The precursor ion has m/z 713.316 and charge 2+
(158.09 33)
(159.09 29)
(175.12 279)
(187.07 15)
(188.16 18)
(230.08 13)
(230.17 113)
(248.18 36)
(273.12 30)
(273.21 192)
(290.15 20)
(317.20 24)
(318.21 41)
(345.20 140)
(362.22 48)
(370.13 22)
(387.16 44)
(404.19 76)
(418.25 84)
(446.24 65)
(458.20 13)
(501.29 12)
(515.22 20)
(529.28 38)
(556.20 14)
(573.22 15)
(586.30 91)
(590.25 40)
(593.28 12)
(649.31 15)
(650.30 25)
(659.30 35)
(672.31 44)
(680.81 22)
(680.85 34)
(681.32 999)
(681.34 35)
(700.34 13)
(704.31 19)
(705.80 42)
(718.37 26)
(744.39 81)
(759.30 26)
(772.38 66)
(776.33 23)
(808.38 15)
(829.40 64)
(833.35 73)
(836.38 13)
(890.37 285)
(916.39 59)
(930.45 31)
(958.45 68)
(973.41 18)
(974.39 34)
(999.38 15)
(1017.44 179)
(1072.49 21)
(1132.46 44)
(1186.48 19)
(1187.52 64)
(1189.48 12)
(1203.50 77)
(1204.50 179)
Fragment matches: y1-NH3 (158.09); imm W (159.09); y1 (175.12); tag ion (230.17); y2-NH3 (273.12); y2 (290.15); a1 (317.20); b1 (345.20); y3-NH3 (387.16); y3 (404.19); a2 (418.25); b2 (446.24); y4-H2O (515.22); b3-CH4SO (529.28); y5-NH3 (573.22); b4-CH4SO (586.30); y5 (590.25); b3 (593.28); b4 (650.30); p-CH4SO++ (681.32); p-H2O++ (704.31); y6-NH3 (759.30); b5-CH4SO (772.38); y6 (776.33); a5 (808.38); b6-CH4SO (829.40); y7 (833.35); b5 (836.38); y8-CH4SO (916.39); b7-CH4SO (958.45); y9-CH4SO (1017.44); b8-CH4SO (1072.49); b9-CH4SO (1187.52)
Match: (+229.16)-DTM(+15.99)GWGENDR
Probability: 0.99
Chemical formula: C55[13C]4H89N16[15N]O22S | Bonds covered: 8 of 9 | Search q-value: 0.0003

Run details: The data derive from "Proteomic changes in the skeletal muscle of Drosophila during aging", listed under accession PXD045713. Source species: Drosophila melanogaster. Experimental condition: run type: fraction series; strain: w1118; material: thorax (skeletal muscle), male; mixed conditions: age 1 week and 8 weeks; fraction: 3. Protease for the digest: trypsin. Instrument and fragmentation method: Orbitrap Fusion, HCD.